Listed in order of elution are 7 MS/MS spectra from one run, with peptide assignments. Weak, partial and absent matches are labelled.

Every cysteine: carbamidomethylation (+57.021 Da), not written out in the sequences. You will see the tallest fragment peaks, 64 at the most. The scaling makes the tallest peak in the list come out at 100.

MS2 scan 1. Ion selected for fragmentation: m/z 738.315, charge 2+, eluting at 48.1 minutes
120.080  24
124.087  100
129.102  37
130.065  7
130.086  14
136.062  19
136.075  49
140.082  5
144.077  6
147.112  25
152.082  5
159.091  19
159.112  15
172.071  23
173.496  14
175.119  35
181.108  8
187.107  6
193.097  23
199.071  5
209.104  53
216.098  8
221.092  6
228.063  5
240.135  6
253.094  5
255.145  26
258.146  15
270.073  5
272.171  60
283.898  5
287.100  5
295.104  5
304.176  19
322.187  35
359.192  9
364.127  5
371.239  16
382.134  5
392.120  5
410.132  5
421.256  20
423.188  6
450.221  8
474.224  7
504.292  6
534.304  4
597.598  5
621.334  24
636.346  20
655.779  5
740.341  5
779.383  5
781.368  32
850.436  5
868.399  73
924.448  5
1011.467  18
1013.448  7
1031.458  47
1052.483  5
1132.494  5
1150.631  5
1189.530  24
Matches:
- NGN[+0.9840]GTYSCSYVPR: 95%
Formula: C61H90N18O23S | Protein match: Filamin-A (FLNA, P21333) | Residues whose order the peaks leave open: N1-G2
Explained peaks: 136.075 -> imm. Y, 144.077 -> a2, 172.071 -> b2, 175.119 -> y1, 255.145 -> y2-NH3, 270.073 -> b3-NH3, 272.171 -> y2, 287.100 -> b3, 371.239 -> y3, 534.304 -> y4, 621.334 -> y5, 781.368 -> y6, 868.399 -> y7, 1013.448 -> y8-H2O, 1031.458 -> y8, 1132.494 -> y9, 1189.530 -> y10

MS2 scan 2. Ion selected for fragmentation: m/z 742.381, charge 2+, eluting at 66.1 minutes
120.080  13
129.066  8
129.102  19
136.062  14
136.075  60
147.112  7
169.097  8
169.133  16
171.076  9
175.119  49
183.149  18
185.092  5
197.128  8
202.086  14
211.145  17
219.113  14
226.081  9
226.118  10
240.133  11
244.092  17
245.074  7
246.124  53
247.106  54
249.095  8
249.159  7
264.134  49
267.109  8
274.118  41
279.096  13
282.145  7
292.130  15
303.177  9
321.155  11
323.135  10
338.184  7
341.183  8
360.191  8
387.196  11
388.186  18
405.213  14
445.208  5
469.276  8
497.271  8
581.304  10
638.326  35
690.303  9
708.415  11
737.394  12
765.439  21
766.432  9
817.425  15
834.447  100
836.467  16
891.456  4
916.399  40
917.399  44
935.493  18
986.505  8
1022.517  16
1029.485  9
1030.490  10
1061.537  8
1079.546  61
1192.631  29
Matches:
- QYLGSTPVGSGVYR: 99%
Formula: C66H102N18O21 | Protein match: Splicing factor 1 (SF1, Q15637) | Residues whose order the peaks leave open: Q1-Y2, S10-V12
Explained peaks: 136.075 -> imm. Y, 169.133 -> int PV-CO, 175.119 -> y1, 197.128 -> int PV, 264.134 -> a2, 274.118 -> b2-H2O, 292.130 -> b2, 321.155 -> y2-NH3, 338.184 -> y2, 341.183 -> int PVGS, 388.186 -> b3-NH3, 405.213 -> b3, 445.208 -> b4-NH3, 497.271 -> int PVGSGV, 581.304 -> y5, 638.326 -> y6, 737.394 -> y7, 817.425 -> y8-NH3, 834.447 -> y8, 935.493 -> y9, 1022.517 -> y10, 1030.490 -> b11-NH3, 1061.537 -> y11-H2O, 1079.546 -> y11, 1192.631 -> y12

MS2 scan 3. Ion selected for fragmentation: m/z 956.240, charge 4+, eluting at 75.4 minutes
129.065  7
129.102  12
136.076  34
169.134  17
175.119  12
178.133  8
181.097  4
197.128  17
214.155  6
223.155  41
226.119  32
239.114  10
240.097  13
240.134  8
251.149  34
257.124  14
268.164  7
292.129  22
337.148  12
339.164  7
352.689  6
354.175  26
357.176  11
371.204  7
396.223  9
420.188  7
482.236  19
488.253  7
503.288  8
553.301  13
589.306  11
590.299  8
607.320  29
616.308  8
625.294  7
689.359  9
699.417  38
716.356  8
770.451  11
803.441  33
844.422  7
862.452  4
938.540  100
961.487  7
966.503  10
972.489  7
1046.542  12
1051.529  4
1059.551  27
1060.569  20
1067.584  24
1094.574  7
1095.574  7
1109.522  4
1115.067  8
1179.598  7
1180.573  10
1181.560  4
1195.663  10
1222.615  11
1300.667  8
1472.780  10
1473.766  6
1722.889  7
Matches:
- HIPTSAPVYQQPQQQPVAQSYGGYKEPAAPVSIQR selected as M+1: 80%
Explained peaks: 136.076 -> imm. Y, 169.134 -> int PV-CO, 175.119 -> y1, 197.128 -> int PV, 223.155 -> a2, 226.119 -> int QP, 240.134 -> int PAA, 251.149 -> b2, 257.124 -> int QQ, 268.164 -> int APV, 292.129 -> int YQ, 352.689 -> b7(2+), 354.175 -> int QQP, 357.176 -> int PTSA, 396.223 -> int QPVA, 420.188 -> int YQQ, 482.236 -> int QQPQ, 503.288 -> y4, 553.301 -> int PTSAPV, 589.306 -> b6-H2O, 607.320 -> b6, 616.308 -> int PVYQQ, 699.417 -> y6, 770.451 -> y7, 803.441 -> b8, 938.540 -> y9, 961.487 -> y18(2+), 966.503 -> b9, 1059.551 -> y20(2+), 1067.584 -> y10, 1094.574 -> b10, 1095.574 -> b10 isotope, 1115.067 -> y21-NH3(2+), 1195.663 -> y11, 1222.615 -> b11, 1472.780 -> y14, 1722.889 -> y16

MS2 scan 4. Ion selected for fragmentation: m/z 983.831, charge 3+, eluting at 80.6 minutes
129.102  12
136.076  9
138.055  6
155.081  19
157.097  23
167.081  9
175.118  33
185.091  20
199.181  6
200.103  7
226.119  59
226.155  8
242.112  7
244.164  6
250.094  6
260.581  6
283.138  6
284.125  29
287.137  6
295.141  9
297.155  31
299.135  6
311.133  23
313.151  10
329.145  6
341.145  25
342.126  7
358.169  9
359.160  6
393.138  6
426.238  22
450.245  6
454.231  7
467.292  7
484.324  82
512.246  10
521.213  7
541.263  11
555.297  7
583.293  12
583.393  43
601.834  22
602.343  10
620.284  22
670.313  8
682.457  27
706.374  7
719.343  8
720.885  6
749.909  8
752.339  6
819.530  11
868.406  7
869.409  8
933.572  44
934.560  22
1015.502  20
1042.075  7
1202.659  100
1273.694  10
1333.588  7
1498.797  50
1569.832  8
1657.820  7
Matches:
- SGPSPGEGISPQSAQAPQAPGDNHVVPVLR: 90%
Formula: C126H201N39O43 | Protein match: Major vault protein (MVP, Q14764) | Residues whose order the peaks leave open: S1-P3, P5-S10, P11-Q15, P17-Q18, P20-D22, P27-L29
Explained peaks: 155.081 -> int GP, 157.097 -> int PS-CO, 167.081 -> int PS-H2O, 175.118 -> y1, 185.091 -> int PS, 200.103 -> int AQ, 226.119 -> int PQ, 242.112 -> b3, 284.125 -> int PGE, 287.137 -> int QSA, 295.141 -> int SPQ-H2O, 297.155 -> int QAP, 311.133 -> b4-H2O, 313.151 -> int SPQ, 329.145 -> b4, 341.145 -> int PGEG, 358.169 -> int SAQA, 450.245 -> int NHVV, 454.231 -> int PGEGI, 467.292 -> y8(2+), 484.324 -> y4, 512.246 -> int PQSAQ, 521.213 -> int PGDNH, 541.263 -> int PGEGIS, 583.393 -> y5, 601.834 -> y11(2+), 682.457 -> y6, 749.909 -> y14(2+), 819.530 -> y7, 869.409 -> b10, 933.572 -> y8, 1202.659 -> y11, 1273.694 -> y12, 1498.797 -> y14, 1569.832 -> y15

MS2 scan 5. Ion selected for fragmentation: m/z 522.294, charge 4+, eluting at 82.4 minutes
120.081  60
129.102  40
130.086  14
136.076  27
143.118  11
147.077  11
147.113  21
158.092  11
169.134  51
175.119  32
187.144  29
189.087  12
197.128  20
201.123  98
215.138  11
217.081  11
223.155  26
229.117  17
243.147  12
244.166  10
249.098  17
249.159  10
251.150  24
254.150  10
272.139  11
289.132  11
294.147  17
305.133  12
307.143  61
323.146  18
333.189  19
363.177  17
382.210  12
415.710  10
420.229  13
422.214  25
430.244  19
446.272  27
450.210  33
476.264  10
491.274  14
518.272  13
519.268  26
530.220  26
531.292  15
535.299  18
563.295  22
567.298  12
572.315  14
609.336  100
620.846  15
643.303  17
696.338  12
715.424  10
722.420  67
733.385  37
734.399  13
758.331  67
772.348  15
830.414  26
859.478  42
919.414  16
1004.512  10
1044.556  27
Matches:
- SPQHILGLPVGQHIYLSAR: 99%
Formula: C95H152N28O25 | Protein match: NADH-cytochrome b5 reductase 3 (CYB5R3, P00387) | Residues whose order the peaks leave open: S1-H4, L6-L8, G11-Q12, S17-A18
Explained peaks: 136.076 -> imm. Y, 158.092 -> y1-NH3, 175.119 -> y1, 254.150 -> int PVG, 323.146 -> int GQH, 333.189 -> y3, 363.177 -> int PQH, 382.210 -> int PVGQ, 422.214 -> a4, 430.244 -> y7(2+), 446.272 -> y4, 450.210 -> b4, 476.264 -> int PQHI, 519.268 -> int PVGQH, 535.299 -> a5, 563.295 -> b5, 572.315 -> y10(2+), 609.336 -> y5, 620.846 -> y11(2+), 722.420 -> y6, 859.478 -> y7, 1044.556 -> y9

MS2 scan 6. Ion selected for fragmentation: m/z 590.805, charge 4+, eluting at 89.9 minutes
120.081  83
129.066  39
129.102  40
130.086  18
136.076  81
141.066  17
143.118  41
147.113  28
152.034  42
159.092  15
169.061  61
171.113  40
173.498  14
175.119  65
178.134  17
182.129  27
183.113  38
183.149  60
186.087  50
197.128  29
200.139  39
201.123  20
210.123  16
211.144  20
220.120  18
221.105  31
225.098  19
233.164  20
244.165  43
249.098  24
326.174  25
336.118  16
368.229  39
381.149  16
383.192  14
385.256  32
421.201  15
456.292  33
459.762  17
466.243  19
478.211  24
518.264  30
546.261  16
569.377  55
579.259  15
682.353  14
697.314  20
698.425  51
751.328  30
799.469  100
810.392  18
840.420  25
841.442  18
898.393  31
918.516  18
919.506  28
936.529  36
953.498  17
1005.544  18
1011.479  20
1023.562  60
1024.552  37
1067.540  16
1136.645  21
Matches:
- GQLDQHPIDGYLSHTELAPLR: 99%
Formula: C104H162N30O33 | Protein match: SPARC (SPARC, P09486) | Residues whose order the peaks leave open: G1-Q2, L3-H6, P7-Y11, P19-L20
Explained peaks: 136.076 -> imm. Y, 169.061 -> b2-NH3, 175.119 -> y1, 186.087 -> b2, 326.174 -> int PID, 336.118 -> int DGY, 368.229 -> y3-NH3, 381.149 -> int DQH, 383.192 -> int PIDG, 385.256 -> y3, 456.292 -> y4, 459.762 -> y8-H2O(2+), 569.377 -> y5, 698.425 -> y6, 799.469 -> y7, 841.442 -> y15(2+), 918.516 -> y8-H2O, 919.506 -> y8-NH3, 936.529 -> y8, 1005.544 -> y9-H2O, 1023.562 -> y9, 1136.645 -> y10

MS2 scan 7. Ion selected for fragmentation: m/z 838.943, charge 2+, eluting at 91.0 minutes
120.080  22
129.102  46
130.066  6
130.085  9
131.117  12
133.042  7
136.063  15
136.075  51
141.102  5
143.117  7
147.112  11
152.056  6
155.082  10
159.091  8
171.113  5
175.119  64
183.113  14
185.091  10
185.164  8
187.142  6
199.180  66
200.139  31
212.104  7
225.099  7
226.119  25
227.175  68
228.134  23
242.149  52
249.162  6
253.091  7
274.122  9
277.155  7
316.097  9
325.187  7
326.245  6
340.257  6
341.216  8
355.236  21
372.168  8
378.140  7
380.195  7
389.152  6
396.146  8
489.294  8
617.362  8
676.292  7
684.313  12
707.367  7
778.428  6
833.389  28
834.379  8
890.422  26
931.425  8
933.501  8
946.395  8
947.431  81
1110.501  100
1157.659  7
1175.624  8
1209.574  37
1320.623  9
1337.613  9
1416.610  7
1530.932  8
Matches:
- LLIQVYGGPCSQSVR: 99%
Formula: C73H121N21O22S | Protein match: Prolyl endopeptidase FAP (FAP, Q12884) | Residues whose order the peaks leave open: P9-V14
Explained peaks: 133.042 -> imm. C(cam), 136.075 -> imm. Y, 155.082 -> int GP, 175.119 -> y1, 199.180 -> a2, 200.139 -> int QV-CO, 212.104 -> int GGP, 227.175 -> b2, 228.134 -> int QV, 242.149 -> int IQ, 340.257 -> b3, 341.216 -> int IQV, 355.236 -> int LIQ, 833.389 -> y7, 890.422 -> y8, 947.431 -> y9, 1110.501 -> y10, 1209.574 -> y11, 1320.623 -> y12-NH3, 1337.613 -> y12

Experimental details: This sample is of Homo sapiens origin. Quiescent primary human fibroblasts were switched to isotopically labeled amino acid medium to check that the precursor amino acid pool is fully labeled before the first time point of a protein turnover study. Wild-type cells were collected at several times after the switch to follow the isotopic labeling of peptides. Sample conditions: strain: primary fibroblasts; material: cell pellet; genotype: wild type; time: 0 days of labeling; growth state: confluent quiescent. Precursors were fragmented using HCD.